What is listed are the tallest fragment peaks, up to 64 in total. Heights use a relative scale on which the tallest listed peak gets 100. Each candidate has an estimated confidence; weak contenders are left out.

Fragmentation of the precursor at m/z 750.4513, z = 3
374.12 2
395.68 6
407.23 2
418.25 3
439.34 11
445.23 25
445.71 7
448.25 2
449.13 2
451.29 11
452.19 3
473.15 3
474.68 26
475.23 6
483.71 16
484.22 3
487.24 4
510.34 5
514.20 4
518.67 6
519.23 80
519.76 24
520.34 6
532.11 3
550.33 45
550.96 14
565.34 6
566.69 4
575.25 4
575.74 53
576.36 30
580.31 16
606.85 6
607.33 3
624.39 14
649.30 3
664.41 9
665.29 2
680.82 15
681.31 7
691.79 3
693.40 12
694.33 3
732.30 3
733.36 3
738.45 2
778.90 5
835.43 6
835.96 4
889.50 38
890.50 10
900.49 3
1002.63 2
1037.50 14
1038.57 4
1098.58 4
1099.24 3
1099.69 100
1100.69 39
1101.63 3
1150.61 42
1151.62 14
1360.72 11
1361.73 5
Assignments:
451.29  y1
580.31  y2
693.40  y3
889.50  y5
445.23  y5²⁺
1002.63  y6
1099.69  y7
550.33  y7²⁺
606.85  y8²⁺
418.25  b1
565.34  b2
664.41  b3
483.71  b7²⁺
1037.50  b8
519.23  b8²⁺
1150.61  b9
575.74  b9²⁺
624.39  b10²⁺
1360.72  b11
680.82  b11²⁺
778.90  b13²⁺
835.43  b14²⁺
733.36  b4-H2O
510.34  b8-H2O²⁺
452.19  y1 13C
665.29  b3 13C
694.33  y3 13C
890.50  y5 13C
1038.57  b8 13C
1100.69  y7 13C
1151.62  b9 13C
1361.73  b11 13C
Putative IDs:
#1 (+304.21)-LM(+15.99)VSGSAALPLPVLEK(+304.21), 99%
Chemical formula: C90[13C]14H179N19[15N]4O28S
Calculated mass: 2248.3362 Da
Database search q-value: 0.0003
Taxon: Homo sapiens

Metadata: Sample origin: Homo sapiens. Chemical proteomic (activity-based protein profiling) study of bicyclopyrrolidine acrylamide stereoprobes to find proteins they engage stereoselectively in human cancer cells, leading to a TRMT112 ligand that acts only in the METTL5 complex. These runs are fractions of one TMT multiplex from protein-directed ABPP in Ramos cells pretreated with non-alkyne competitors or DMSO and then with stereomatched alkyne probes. Peptides were generated by digestion with trypsin. Fragment ions were generated by CID. Fragment m/z values are accurate only to about 0.5.